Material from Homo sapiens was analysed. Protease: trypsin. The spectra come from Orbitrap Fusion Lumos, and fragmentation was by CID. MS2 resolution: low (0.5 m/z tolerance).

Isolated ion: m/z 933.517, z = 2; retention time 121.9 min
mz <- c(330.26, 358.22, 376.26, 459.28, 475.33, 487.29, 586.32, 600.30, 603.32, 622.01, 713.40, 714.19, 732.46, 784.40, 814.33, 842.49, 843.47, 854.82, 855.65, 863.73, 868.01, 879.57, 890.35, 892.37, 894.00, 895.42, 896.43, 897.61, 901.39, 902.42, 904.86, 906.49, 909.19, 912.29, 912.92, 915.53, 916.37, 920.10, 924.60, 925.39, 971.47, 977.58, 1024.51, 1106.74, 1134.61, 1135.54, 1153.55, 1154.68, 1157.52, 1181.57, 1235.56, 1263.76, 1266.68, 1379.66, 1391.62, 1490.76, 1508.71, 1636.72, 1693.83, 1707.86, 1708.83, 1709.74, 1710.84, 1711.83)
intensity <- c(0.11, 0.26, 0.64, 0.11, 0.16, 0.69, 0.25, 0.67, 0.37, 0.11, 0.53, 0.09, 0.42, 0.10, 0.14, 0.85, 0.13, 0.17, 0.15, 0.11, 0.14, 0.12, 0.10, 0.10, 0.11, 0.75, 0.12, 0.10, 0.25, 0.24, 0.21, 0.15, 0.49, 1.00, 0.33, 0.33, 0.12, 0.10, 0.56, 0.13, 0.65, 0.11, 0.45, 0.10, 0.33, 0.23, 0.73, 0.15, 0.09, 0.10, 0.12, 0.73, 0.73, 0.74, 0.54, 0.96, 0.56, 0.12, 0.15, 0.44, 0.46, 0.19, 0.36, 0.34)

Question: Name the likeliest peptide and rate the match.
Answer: [+229.1629]-QELLEEYEQVK[+229.1629] - 99%

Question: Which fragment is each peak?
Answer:
  330.26 a1
  358.22 b1
  376.26 y1
  459.28 a2
  475.33 y2
  487.29 b2
  586.32 y3-NH3
  600.30 b3
  603.32 y3
  713.40 b4
  732.46 y4
  842.49 b5
  843.47 b5 iso1
  895.42 y5
  896.43 y5 iso1
  924.60 prec-H2O^2+
  971.47 b6
  1024.51 y6
  1134.61 b7
  1153.55 y7
  1154.68 y7 iso1
  1235.56 a8
  1266.68 y8
  1379.66 y9
  1391.62 b9
  1490.76 b10
  1508.71 y10

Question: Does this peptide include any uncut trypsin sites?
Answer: No, none.